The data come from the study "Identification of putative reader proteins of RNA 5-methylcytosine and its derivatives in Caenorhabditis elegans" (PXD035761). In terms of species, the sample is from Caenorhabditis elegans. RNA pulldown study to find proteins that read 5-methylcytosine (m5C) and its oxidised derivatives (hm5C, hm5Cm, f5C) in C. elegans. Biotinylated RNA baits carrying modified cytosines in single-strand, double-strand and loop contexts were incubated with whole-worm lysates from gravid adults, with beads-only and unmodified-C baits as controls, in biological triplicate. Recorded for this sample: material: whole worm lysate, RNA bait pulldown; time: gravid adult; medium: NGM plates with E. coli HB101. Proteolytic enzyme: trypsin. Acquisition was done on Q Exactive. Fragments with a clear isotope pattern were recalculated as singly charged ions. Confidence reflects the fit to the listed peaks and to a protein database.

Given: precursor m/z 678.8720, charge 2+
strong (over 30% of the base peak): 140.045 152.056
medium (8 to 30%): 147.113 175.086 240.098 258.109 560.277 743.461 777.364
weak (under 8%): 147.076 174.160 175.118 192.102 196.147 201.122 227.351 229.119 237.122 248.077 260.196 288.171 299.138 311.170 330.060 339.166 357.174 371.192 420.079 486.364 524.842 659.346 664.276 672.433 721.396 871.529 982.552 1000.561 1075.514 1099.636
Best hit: EQVEQAADIIIK (99%)
PTMs: none
Chemical formula: C59H101N15O21
Calculated mass: 1355.7296 Da
Mass error: -0.1 ppm
Share of listed intensity explained: 29%
Backbone bonds with an ion: 8 of 11
Measured neutral mass: 1355.729 Da
Annotated peaks:
147.113	y(1)
240.098	b(2)-H2O
258.109	b(2)
260.196	y(2)
339.166	b(3)-H2O
357.174	b(3)
371.192	internal AADI
486.364	y(4)
672.433	y(6)
743.461	y(7)
871.529	y(8)
982.552	y(9)-H2O
1000.561	y(9)
1099.636	y(10)